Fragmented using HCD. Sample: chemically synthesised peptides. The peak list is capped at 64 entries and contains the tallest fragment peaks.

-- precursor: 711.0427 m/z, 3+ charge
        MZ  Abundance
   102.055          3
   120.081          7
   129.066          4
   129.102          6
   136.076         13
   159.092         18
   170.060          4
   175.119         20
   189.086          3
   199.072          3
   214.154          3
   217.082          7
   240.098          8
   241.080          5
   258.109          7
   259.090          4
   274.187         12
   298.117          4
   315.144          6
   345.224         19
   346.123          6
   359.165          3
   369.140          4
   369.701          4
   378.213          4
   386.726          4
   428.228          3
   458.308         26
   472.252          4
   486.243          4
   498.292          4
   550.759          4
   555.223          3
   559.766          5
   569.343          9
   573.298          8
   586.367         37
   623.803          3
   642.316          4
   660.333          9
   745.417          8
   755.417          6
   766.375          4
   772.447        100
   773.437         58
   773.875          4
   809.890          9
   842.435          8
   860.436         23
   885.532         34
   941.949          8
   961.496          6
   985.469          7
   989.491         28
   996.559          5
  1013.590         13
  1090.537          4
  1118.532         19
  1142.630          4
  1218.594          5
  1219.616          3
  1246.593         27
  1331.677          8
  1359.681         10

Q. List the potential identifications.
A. SDRLTSLSEEQIWQLAVR
Match probability: 99%
Other possibilities: none

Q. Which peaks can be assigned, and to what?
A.
imm. E	102.055
imm. W	159.092
y1+	175.119
TS internal	189.086
SE-H2O internal	199.072
SE internal	217.082
EQ-H2O internal	240.098
EE-H2O internal	241.080
EQ internal	258.109
EE internal	259.090
y2+	274.187
WQ internal	315.144
y3+	345.224
SEE internal	346.123
b3+	359.165
y6++	386.726
QIW internal	428.228
y4+	458.308
b4+	472.252
b9-H2O++	486.243
b10-H2O++	550.759
b10++	559.766
y5-NH3+	569.343
b5+	573.298
y5+	586.367
b11++	623.803
b6-H2O+	642.316
b6+	660.333
y6+	772.447
b8-H2O+	842.435
y7+	885.532
a9+	961.496
b9+	989.491
y8-NH3+	996.559
y8+	1013.590
a10+	1090.537
b10+	1118.532
y9+	1142.630
a11+	1218.594
b11+	1246.593
a12+	1331.677
b12+	1359.681

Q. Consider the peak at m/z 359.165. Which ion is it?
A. The peak at m/z 359.165 is assigned to b3+, which represents the first 3 residues (SDR), charge 1+.

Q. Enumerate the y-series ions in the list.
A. y1, y2, y3, y4, y5, y6, y7, y8 and y9.

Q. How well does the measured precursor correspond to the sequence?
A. The calculated m/z comes out at 711.0429, for an error of -0.3 ppm.

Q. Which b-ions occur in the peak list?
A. b3, b4, b5, b6, b9, b10, b11 and b12.